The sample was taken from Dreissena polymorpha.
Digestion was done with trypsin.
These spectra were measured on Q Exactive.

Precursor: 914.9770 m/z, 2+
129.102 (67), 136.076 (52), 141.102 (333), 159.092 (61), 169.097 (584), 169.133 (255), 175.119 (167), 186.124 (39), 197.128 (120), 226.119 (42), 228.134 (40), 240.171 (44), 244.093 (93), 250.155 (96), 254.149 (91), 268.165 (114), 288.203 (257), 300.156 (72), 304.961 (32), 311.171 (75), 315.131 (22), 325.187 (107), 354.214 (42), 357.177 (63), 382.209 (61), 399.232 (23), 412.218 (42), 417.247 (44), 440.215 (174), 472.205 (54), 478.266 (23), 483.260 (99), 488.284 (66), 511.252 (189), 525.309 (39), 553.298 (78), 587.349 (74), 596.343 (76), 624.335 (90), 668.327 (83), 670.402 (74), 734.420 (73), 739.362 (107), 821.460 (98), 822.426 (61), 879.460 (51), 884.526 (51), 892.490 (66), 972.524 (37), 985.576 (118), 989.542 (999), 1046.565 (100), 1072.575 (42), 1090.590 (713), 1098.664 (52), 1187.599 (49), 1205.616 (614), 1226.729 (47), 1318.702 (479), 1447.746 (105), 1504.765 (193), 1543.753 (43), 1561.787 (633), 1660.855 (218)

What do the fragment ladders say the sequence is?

Neutral precursor mass: 1827.939 Da, from m/z 914.9770 at charge 2+.

Stepping through the y ions from the C-terminus, beginning from water plus a proton (19.018):
y1 175.119: +156.101 = R
y2 288.203: +113.084 = L/I
y3 417.247: +129.044 = E
y4 488.284: +71.037 = A
y5 587.349: +99.065 = V
y6 734.420: +147.071 = F
y7 821.460: +87.040 = S
y8 892.490: +71.030 = A
y9 989.542: +97.052 = P
y10 1090.590: +101.048 = T
y11 1205.616: +115.026 = D
y12 1318.702: +113.086 = L/I
y13 1447.746: +129.044 = E
y14 1504.765: +57.019 = G
y15 1561.787: +57.022 = G
y16 1660.855: +99.068 = V
Interval from the last y ion to the full peptide (MH+): 168.09 = maybe A + P; order not shown

Take a proton (1.007) as the start and read the b series from the N-terminus:
b2 169.097: +168.090 = maybe A + P; order not shown
b3 268.165: +99.068 = V
b4 325.187: +57.022 = G
b5 382.209: +57.022 = G
b6 511.252: +129.043 = E
b7 624.335: +113.083 = L/I
b8 739.362: +115.027 = D

Putting the steps together: (168.090 Da)VGGELDTPASFVAELR. This is not a full sequence. L is written for L/I.

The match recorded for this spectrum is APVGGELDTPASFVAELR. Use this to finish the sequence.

Gap 168.090 -> AP (168.090)
Total: 1827.937 Da calculated, 1827.939 Da from the precursor.

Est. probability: 0.99
Annotation: {"a2": 141.102, "b2": 169.097, "int. PV-CO": 169.133, "y1": 175.119, "int. PV": 197.128, "a3": 240.171, "int. GGE": 244.093, "b3-H2O": 250.155, "int. PVG": 254.149, "b3": 268.165, "y2": 288.203, "int. GEL": 300.156, "int. PVGG": 311.171, "b4": 325.187, "a5": 354.214, "int. GGEL": 357.177, "b5": 382.209, "y3-H2O": 399.232, "y3": 417.247, "int. PVGGE": 440.215, "a6": 483.260, "y4": 488.284, "b6": 511.252, "int. PVGGEL": 553.298, "y5": 587.349, "a7": 596.343, "b7": 624.335, "y6": 734.420, "b8": 739.362, "y7": 821.460, "y17²⁺": 879.460, "y8": 892.490, "y9-NH3": 972.524, "y9": 989.542, "y10-H2O": 1072.575, "y10": 1090.590, "y11-H2O": 1187.599, "y11": 1205.616, "y12": 1318.702, "y13": 1447.746, "y14": 1504.765, "y15": 1561.787, "y16": 1660.855}